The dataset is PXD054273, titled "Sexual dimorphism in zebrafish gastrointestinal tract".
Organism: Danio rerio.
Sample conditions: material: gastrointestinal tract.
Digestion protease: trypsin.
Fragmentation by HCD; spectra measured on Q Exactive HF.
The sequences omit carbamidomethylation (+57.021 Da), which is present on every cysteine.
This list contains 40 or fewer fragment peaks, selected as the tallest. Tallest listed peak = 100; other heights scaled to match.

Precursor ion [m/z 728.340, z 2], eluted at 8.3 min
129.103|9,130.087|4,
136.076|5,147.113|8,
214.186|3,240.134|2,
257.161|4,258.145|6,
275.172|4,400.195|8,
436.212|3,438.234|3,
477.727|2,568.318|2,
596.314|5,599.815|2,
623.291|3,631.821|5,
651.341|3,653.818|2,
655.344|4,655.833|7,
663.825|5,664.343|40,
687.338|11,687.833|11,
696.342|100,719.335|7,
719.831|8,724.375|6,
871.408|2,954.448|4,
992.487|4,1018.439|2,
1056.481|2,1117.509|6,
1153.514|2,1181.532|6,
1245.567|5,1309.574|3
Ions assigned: 147.113 -> y1, 275.172 -> y2, 438.234 -> y3, 1056.481 -> y8, 663.825 -> y10(2+), 400.195 -> b3, 596.314 -> b5, 724.375 -> b6, 871.408 -> b7, 436.212 -> b7(2+), 1018.439 -> b8, 1309.574 -> b10, 129.103 -> y1-H2O, 130.087 -> y1-NH3, 257.161 -> y2-H2O, 258.145 -> y2-NH3, 992.487 -> y8-CH4SO, 631.821 -> y10-CH4SO(2+), 954.448 -> b8-CH4SO, 1117.509 -> b9-CH4SO, 1245.567 -> b10-CH4SO, 568.318 -> a5, 696.342 -> prec-CH4SO(2+), 719.335 -> prec-H2O(2+), 719.831 -> prec-NH3(2+), 136.076 -> Y immonium
Best candidate: ENRPVQM(ox)M(ox)YQK (99%)
Formula: C60H98N18O20S2
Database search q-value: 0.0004
Source protein: Leukocyte elastase inhibitor isoform X1 (serpinb1, A0AC58I2K6)
Species: Danio rerio
Neutral mass: 1454.665 Da
Residues whose order the peaks leave open: N2-R3, P4-V5